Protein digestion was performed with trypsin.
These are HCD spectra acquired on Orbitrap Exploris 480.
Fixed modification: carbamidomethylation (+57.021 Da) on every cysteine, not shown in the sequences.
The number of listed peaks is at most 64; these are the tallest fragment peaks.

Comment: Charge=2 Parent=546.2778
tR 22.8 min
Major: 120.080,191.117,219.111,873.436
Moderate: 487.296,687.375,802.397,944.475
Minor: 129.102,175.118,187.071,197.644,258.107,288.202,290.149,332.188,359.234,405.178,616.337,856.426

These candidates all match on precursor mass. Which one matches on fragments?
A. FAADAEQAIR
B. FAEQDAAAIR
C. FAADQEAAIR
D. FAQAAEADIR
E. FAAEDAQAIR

FAADAEQAIR, option A. Matched b and y ion counts: 12 for A, 7 for B, 10 for C, 5 for D and 9 for E.

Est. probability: 0.99
Ions assigned: y1 at 175.118, y2 at 288.202, y3 at 359.234, y4 at 487.296, y5 at 616.337, y6 at 687.375, y7 at 802.397, y8 at 873.436, y9 at 944.475, b2 at 219.111, b3 at 290.149, b4 at 405.178, a2 at 191.117, internal AD at 187.071, internal EQ at 258.107, imm F at 120.080